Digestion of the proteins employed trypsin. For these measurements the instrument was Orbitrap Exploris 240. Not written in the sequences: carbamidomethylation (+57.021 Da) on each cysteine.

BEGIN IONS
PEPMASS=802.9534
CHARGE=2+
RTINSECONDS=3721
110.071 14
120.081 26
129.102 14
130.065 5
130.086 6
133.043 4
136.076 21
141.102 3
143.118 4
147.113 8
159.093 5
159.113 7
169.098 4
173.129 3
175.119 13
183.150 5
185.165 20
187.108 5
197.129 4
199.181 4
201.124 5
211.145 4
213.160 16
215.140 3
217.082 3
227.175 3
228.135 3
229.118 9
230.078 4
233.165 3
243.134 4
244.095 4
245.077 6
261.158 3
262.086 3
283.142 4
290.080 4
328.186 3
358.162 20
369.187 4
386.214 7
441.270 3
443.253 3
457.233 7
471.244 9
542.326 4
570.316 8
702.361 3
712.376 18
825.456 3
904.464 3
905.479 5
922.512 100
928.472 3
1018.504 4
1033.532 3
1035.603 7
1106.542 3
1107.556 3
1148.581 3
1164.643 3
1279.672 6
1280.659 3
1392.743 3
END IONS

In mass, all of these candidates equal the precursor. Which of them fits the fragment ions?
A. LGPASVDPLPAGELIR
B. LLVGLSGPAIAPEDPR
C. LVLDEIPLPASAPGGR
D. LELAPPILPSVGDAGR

Answer C: LVLDEIPLPASAPGGR. b and y ions matched to peaks: 1 for A, 3 for B, 12 for C and 2 for D.

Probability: 99%
Fragment assignments:
* 922.51 = y10
* 185.17 = a2
* 358.16 = int LDE
* 712.38 = y8
* 213.16 = b2
* 175.12 = y1
* 471.24 = int LDEI
* 229.12 = int LD
* 570.32 = b5
* 1035.60 = y11
* 457.23 = int VLDE
* 386.21 = y4
* 1279.67 = y13
* 245.08 = int DE
* 183.15 = int IP-CO
* 201.12 = int LD-CO
* 905.48 = y10-NH3
* 369.19 = y4-NH3
* 211.15 = int IP
* 283.14 = int APGG
* 169.10 = int PA
* 243.13 = int EI
* 1392.74 = y14
* 1164.64 = y12
* 141.10 = int PA-CO
* 441.27 = b4
* 328.19 = int VLD
* 825.46 = y9
* 215.14 = int EI-CO
* 217.08 = int DE-CO